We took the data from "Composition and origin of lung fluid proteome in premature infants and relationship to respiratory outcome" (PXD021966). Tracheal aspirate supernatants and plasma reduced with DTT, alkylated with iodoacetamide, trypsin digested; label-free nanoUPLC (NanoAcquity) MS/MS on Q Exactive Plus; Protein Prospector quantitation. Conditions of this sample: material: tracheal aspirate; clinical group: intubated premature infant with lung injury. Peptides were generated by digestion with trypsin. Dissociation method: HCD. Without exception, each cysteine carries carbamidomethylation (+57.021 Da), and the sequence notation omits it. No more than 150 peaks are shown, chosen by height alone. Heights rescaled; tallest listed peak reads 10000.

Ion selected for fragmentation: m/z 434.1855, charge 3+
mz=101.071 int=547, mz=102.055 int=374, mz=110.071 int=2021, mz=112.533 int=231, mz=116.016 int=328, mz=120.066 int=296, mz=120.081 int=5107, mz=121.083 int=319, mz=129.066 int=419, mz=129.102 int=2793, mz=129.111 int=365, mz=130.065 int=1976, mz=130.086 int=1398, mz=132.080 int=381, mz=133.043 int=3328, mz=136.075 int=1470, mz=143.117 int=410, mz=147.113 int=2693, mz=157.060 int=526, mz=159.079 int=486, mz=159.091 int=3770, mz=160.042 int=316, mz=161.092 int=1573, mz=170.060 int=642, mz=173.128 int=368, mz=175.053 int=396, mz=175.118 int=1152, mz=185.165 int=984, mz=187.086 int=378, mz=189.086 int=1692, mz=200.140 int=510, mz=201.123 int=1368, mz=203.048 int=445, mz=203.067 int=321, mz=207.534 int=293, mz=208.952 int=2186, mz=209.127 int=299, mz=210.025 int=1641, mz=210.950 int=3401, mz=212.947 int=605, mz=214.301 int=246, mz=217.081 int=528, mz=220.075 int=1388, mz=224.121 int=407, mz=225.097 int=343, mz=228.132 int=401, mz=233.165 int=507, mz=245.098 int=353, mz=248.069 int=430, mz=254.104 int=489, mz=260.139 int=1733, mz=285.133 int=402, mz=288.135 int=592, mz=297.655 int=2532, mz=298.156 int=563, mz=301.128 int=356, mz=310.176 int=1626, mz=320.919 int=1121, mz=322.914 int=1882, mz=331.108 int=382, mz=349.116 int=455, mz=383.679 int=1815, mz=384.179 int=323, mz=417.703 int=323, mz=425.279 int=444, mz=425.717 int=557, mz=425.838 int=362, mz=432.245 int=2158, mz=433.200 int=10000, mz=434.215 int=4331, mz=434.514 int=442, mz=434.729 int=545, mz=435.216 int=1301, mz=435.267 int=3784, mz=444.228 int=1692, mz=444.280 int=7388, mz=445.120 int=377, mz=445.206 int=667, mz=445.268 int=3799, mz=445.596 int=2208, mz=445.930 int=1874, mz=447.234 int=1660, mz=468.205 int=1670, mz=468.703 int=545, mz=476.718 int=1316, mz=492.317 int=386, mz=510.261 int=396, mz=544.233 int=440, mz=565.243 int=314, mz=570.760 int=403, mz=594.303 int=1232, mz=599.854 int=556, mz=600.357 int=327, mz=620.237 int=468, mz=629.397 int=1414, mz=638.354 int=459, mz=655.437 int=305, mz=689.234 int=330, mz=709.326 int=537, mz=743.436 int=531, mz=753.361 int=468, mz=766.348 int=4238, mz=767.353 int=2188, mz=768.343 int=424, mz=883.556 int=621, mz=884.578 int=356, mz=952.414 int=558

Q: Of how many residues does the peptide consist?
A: Peptide length = 10 residues.

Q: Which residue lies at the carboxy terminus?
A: It is lysine (K).

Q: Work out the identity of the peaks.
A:
147.113  y1 +K
310.176  y2 +Y
447.234  y3 +H
224.121  y3^2+
594.303  y4 +F
297.655  y4^2+
709.326  y5 +D
766.348  y6 +G
383.679  y6^2+
476.718  y7^2+ +W
570.760  y9^2+ +ST
248.069  b2 +CS
349.116  b3 +T
129.102  y1-18
130.086  y1-17
468.205  y7-17^2+
331.108  b3-18
689.234  b6-18
133.043  a1
220.075  a2
110.071  H immonium
120.081  F immonium
136.075  Y immonium
159.091  W immonium
121.083  F immonium isotope
298.156  y4^2+ isotope
384.179  y6^2+ isotope
468.703  y7-17^2+ isotope
767.353  y6 isotope

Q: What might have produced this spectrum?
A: CSTWGDFHYK - secure